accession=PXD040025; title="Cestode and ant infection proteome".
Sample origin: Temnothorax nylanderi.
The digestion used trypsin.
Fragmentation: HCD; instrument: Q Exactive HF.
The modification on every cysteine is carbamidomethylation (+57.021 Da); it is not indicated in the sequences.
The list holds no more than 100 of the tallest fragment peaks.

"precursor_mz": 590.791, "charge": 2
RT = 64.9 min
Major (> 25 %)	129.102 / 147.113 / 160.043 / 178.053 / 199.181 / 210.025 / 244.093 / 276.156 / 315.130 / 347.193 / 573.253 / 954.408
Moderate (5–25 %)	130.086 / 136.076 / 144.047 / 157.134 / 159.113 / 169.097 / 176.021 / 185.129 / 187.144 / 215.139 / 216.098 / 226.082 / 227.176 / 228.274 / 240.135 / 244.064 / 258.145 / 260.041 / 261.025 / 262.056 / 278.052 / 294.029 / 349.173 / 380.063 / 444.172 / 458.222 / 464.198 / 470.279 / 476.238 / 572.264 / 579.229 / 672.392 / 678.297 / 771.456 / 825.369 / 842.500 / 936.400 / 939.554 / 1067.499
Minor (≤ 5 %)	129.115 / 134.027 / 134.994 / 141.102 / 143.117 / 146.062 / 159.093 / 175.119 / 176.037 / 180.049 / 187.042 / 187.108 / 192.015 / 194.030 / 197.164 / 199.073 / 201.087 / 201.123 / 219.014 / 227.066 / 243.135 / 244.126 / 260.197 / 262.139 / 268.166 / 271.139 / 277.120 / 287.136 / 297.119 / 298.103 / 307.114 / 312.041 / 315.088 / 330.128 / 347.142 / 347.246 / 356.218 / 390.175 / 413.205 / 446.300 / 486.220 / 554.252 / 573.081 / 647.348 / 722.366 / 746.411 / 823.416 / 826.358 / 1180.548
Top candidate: IIEFVDDSDK 99%
Mods: none
Molecular formula: C52H81N11O20
Share of listed intensity explained: 25%
Backbone bonds with an ion: 9 of 9
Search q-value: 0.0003
Observed mass: 1179.567 Da
Identified fragments:
147.113,y1 +K
262.139,y2 +D
349.173,y3 +S
464.198,y4 +D
579.229,y5 +D
678.297,y6 +V
825.369,y7 +F
954.408,y8 +E
1067.499,y9 +I
227.176,b2 +II
356.218,b3 +E
129.102,y1-H2O
130.086,y1-NH3
244.126,y2-H2O
936.400,y8-H2O
199.181,a2